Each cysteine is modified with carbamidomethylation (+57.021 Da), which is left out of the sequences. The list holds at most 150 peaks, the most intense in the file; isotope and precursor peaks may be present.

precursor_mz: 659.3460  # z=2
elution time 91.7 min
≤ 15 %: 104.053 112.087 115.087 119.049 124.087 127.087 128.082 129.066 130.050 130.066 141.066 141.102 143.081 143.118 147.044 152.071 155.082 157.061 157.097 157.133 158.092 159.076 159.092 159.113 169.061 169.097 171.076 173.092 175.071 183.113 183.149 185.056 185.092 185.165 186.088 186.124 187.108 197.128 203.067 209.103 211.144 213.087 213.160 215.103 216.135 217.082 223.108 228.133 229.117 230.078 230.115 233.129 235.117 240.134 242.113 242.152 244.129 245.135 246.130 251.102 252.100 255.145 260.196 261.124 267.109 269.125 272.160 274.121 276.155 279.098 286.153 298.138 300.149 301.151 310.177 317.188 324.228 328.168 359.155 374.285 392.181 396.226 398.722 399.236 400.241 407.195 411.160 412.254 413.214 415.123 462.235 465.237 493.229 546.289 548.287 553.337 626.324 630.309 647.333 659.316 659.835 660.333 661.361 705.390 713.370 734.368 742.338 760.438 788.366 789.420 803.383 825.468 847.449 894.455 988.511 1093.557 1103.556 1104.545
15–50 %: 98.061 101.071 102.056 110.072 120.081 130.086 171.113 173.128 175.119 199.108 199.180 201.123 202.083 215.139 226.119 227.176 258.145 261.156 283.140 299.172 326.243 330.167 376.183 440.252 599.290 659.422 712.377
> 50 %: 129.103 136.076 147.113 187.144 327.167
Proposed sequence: TLDYILHATDR (99%)
PTMs: none
Molecular formula: C58H92N16O19
Calculated monoisotopic mass: 1316.6725 Da
Precursor mass error: +3.8 ppm
Intensity explained: 22%
Bond coverage: 7 of 10
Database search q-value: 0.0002
From protein: Uncharacterized protein ZK1098.2 (ZK1098.2, P34601)
Location: 249-259
Fragment ions: 175.12 = y1 | 462.24 = y4 | 599.29 = y5 | 300.15 = y5++ | 712.38 = y6 | 825.47 = y7 | 988.51 = y8 | 1103.56 = y9 | 215.14 = b2 | 330.17 = b3 | 493.23 = b4 | 158.09 = y1-NH3 | 197.13 = b2-H2O | 187.14 = a2 | 465.24 = a4 | 392.18 = internal-LDY | 110.07 = imm. H | 112.09 = imm. R-NH3 | 136.08 = imm. Y

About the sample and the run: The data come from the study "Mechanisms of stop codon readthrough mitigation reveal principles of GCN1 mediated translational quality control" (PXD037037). Organisms in this study: Caenorhabditis elegans and Homo sapiens. The protein sample was treated with trypsin for digestion. Note that the data were acquired on Q Exactive HF with HCD fragmentation.